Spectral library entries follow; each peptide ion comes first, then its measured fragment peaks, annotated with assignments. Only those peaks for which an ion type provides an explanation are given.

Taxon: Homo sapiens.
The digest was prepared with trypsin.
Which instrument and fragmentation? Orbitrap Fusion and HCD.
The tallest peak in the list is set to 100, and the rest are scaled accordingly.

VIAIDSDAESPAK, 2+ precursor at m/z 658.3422
129.10 51 y1-H2O
185.16 88 a2
213.16 47 b2
284.20 37 b3
315.20 33 y3
402.24 33 y4
804.37 31 y8
919.40 78 y9
1032.47 47 y10
1103.53 100 y11
Est. probability: 0.99